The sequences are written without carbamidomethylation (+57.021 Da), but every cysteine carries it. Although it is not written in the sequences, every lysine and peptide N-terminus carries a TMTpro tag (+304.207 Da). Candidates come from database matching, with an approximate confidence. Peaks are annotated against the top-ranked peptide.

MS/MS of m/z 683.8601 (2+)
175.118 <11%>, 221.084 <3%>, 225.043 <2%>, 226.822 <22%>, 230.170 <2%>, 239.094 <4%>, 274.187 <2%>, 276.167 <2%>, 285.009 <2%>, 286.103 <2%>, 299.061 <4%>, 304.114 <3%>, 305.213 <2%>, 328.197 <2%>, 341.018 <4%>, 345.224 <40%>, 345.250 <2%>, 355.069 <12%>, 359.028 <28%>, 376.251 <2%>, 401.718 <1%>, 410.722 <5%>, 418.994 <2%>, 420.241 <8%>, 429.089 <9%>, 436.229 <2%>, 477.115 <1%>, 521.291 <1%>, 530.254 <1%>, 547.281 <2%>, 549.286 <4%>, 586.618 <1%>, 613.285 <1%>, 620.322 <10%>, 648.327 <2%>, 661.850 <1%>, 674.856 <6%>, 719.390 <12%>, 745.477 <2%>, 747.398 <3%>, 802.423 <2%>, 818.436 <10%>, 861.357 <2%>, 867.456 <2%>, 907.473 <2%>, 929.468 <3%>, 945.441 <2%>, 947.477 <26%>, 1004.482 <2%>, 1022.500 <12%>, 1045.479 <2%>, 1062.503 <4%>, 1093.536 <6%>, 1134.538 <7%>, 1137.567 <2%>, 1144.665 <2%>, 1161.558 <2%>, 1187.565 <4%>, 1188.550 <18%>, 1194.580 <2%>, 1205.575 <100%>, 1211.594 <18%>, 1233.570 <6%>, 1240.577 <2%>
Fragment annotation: y1+ (175.118); y2+ (274.187); y3+ (345.224); y5+ (547.281); y6+ (648.327); y7+ (747.398); y8+ (818.436); y9+ (947.477); b1+ (420.241); b2+ (549.286); b3+ (620.322); b4+ (719.390); b6+ (907.473); b7+ (1022.500); b8+ (1093.536); y3-NH3+ (328.197); y5-NH3+ (530.254); y9-H2O+ (929.468); b5-H2O+ (802.423); b7-H2O+ (1004.482); a2+ (521.291); parent-H2O++ (674.856); int. TSD-H2O (286.103); int. TSD (304.114); intact tag (305.213)
Hits: {"DEAVTSDAVR": 0.99}
Modified residues: only the fixed ones
Elemental formula: C50[13C]7H96N14[15N]2O22
Explained intensity: 37%
Backbone bonds with an ion: 9 of 9
Protein match: Uncharacterized protein (Bd2361, Q6MKM7)
Position in protein: 49-58
Taxon: Bdellovibrio bacteriovorus

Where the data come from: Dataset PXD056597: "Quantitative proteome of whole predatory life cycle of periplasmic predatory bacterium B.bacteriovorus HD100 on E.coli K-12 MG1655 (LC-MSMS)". Biological source: Bdellovibrio bacteriovorus HD100. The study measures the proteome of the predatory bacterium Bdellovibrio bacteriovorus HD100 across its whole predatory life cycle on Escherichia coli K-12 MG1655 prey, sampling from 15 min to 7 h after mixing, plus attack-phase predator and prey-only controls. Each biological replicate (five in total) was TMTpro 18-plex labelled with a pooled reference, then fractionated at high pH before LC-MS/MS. Sample details: strain: HD100 and K-12 MG1655; material: cell pellet; genotype: wild type; medium: Ca/HEPES buffer. The protease used was trypsin. Note that the instrument was Orbitrap Fusion Lumos.